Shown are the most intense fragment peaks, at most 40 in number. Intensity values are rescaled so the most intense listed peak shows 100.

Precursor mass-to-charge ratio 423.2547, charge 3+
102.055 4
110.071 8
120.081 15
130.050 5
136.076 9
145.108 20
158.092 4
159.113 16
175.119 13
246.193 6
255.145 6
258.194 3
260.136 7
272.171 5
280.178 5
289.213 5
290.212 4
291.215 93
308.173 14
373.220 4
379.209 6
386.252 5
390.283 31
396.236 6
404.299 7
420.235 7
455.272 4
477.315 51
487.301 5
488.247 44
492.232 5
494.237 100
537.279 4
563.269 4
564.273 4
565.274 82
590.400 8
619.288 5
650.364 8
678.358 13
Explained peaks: 291.215 is y(1)+ +K[+144.1021] | 390.283 is y(2)+ +V | 477.315 is y(3)+ +S | 590.400 is y(4)+ +L | 308.173 is b(1)+ +[+144.1021]-Y | 379.209 is b(2)+ +A | 494.237 is b(3)+ +D | 565.274 is b(4)+ +A | 678.358 is b(5)+ +L | 280.178 is a(1)+ | 537.279 is a(4)+ | 650.364 is a(5)+ | 136.076 is Imm-Y | 145.108 is tag ion
Potential peptides:
- [+144.1021]-YADALLSVK[+144.1021] - 0.99
Formula: C53[13C]6H98N12[15N]2O16; Precursor mass error: -0.4 ppm; Matched intensity: 69%; Source protein: Ras GTPase-activating-like protein IQGAP2 (Iqgap2, Q3UQ44); Position in protein: 412-420; Taxon: Mus musculus; Precursor neutral mass: 1266.742 Da; Residues the ladder does not order: none

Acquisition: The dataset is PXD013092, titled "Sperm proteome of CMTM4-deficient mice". The biological material was derived from Mus musculus. Recorded for this sample: material: sperm; itraq mix: Cmtm4 knockout and wild type. Enzyme used for proteolysis: trypsin. MS/MS acquired on Q Exactive.